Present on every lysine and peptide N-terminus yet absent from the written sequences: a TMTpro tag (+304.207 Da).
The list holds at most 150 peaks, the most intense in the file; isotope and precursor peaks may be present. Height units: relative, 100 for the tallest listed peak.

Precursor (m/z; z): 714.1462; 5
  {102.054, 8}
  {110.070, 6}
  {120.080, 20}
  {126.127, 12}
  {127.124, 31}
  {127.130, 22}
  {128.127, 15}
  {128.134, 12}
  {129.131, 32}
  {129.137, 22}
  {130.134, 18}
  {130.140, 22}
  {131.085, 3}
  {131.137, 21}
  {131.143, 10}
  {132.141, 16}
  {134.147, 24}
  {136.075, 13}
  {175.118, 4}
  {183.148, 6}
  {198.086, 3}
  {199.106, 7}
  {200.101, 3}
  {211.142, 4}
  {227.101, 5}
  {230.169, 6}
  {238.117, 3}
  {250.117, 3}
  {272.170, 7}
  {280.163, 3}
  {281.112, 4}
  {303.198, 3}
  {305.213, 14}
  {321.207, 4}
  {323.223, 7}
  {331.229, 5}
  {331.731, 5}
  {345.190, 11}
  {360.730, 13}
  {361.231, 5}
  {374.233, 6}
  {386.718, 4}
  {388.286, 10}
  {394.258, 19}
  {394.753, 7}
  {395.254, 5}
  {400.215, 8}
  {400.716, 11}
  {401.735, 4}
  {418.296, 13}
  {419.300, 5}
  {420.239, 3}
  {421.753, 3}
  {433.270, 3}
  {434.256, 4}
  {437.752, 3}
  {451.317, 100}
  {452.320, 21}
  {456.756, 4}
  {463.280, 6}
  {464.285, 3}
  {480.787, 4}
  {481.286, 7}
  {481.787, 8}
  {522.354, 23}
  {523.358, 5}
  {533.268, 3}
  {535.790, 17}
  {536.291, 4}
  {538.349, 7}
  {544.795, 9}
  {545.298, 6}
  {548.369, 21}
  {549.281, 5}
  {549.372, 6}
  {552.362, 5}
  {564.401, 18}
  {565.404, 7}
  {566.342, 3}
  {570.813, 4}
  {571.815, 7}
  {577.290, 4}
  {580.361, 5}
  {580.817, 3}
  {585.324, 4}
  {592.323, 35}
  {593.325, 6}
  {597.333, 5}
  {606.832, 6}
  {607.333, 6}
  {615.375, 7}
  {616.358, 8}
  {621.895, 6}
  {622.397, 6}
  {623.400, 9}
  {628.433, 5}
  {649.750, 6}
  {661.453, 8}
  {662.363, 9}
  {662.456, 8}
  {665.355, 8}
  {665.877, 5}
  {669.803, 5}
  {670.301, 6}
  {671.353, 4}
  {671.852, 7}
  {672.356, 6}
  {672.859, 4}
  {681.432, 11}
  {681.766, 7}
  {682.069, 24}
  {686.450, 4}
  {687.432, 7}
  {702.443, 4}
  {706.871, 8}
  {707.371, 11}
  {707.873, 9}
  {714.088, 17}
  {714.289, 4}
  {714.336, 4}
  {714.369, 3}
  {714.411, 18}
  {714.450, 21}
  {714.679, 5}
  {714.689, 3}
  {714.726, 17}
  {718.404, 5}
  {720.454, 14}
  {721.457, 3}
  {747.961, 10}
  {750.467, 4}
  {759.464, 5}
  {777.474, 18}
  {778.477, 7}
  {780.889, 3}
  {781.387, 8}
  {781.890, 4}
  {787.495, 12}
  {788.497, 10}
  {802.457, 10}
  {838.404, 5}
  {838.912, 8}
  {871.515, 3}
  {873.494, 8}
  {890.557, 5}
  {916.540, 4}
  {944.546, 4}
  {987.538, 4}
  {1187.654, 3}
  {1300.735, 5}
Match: SAEPLANT[Phospho]VLAS[Phospho]ETEEEGNAQALGPTAK (50%); else SAEPLANT[Phospho]VLASET[Phospho]EEEGNAQALGPTAK (20%); else SAEPLANTVLAS[Phospho]ET[Phospho]EEEGNAQALGPTAK (15%); else another sequence or form (15%)
Same sequence; the site is what is uncertain.
Observed mass: 3565.695 Da
Interpreted peaks (best match):
102.054 → imm E
126.127 → tag reporter
127.124 → tag reporter
127.130 → tag reporter
128.127 → tag reporter
128.134 → tag reporter
129.131 → tag reporter
129.137 → tag reporter
130.134 → tag reporter
130.140 → tag reporter
131.137 → tag reporter
131.143 → tag reporter
132.141 → tag reporter
134.147 → tag reporter
303.198 → y3-H2O²⁺
305.213 → whole tag
360.730 → y4²⁺
361.231 → y4²⁺ 13C
451.317 → y1
452.320 → y1 13C
463.280 → b2
464.285 → b2 13C
522.354 → y2
523.358 → y2 13C
592.323 → b3
593.325 → b3 13C
623.400 → y3
702.443 → y4-H2O
720.454 → y4
721.457 → y4 13C
759.464 → y5-H2O
777.474 → y5
778.477 → y5 13C
802.457 → b5
873.494 → b6
890.557 → y6
987.538 → b7

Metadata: Phosphoproteomics runs (pSer/pThr/pTyr) of TMT-labelled multiplexed samples, acquired in several TMT batches, each fractionated before LC-MS. Conditions of this sample: fraction: 5. Cleaved with trypsin. Peptides were fragmented with HCD.